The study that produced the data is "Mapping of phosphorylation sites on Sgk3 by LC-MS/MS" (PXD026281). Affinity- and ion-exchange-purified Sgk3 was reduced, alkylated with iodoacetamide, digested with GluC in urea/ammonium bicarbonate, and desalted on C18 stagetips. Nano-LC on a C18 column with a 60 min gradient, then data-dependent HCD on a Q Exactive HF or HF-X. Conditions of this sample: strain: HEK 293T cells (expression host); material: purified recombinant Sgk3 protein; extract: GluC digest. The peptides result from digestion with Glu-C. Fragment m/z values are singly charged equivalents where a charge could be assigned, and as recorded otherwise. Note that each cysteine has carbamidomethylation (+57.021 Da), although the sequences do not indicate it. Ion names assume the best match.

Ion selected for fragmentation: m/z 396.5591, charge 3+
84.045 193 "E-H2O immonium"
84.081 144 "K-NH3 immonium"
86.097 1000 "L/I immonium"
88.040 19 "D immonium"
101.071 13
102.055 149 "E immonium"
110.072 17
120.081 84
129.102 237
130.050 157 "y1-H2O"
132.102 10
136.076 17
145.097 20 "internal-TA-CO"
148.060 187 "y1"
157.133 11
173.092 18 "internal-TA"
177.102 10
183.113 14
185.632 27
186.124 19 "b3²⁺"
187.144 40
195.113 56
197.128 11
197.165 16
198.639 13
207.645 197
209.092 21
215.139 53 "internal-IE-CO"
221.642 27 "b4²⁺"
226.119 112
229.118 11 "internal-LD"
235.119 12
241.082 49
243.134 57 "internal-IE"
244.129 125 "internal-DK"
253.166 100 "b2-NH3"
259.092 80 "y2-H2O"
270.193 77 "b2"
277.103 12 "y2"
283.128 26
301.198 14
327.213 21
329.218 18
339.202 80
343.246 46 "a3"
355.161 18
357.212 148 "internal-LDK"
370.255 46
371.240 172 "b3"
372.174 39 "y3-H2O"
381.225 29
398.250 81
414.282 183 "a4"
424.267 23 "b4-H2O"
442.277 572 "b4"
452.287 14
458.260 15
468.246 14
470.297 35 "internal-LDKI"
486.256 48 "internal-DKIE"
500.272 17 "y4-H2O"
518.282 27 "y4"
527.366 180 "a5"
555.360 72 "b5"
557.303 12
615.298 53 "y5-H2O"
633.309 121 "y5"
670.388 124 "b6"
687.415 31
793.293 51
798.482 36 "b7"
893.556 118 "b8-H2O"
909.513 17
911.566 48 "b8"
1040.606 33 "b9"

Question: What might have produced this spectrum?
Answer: LRTALDKIEE
ID confidence: high, 99%